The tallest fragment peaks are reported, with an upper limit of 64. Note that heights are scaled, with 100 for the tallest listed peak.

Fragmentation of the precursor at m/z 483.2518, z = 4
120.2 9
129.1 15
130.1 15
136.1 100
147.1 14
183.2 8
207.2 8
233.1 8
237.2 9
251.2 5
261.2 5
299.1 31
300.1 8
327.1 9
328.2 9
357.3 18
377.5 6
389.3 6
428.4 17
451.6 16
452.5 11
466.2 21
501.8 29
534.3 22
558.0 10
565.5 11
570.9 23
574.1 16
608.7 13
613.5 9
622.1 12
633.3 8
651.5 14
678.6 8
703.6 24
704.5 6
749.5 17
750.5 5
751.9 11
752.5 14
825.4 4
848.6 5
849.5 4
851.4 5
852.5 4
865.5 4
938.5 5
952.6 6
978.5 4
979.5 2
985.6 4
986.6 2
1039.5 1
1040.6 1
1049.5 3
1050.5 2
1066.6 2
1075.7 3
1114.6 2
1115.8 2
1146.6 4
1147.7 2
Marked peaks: y_1 +K at 147.1 | y_3 +PI at 357.3 | y_4 +A at 428.4 | y_5 +H at 565.5 | y_6 +L at 678.6 | y_7 +A at 749.5 | y_8 +V at 848.6 | y_9 +H at 985.6 | y_10 +E at 1114.6 | y_11²⁺ +Q at 622.1 | y_12²⁺ +Y at 703.6 | b_2 +YY at 327.1 | y_1-H2O at 129.1 | a_2 at 299.1 | y_13³⁺ or b_12³⁺ at 501.8 | y_10²⁺ or b_14³⁺ at 558.0 | b_12²⁺ or y_13²⁺ at 751.9 | imm(Y) at 136.1 | y_7 13C at 750.5 | y_9 13C at 986.6
Candidates, best first:
- YYTPYQEHVALHAPIK (0.99)
Formula: C92H132N22O24
Monoisotopic mass: 1928.9785 Da
Precursor mass error: -0.2 ppm
Matched intensity: 51%
Bond coverage: 12 of 15
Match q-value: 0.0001
From protein: Isoform 2 of Zinc finger protein 618 (ZNF618, Q5T7W0-2)
Order not fixed by the main ion series: T3-P4, P14-I15

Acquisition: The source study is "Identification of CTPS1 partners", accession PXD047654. Sample: Homo sapiens. Sample conditions: strain: HEK293T; material: cells; extract: GFP-Trap immunoprecipitate, on-bead tryptic digest. Protease used: trypsin. Fragmentation by HCD; spectra measured on Orbitrap Fusion. Fragment masses are of low resolution, good to about 0.5 m/z.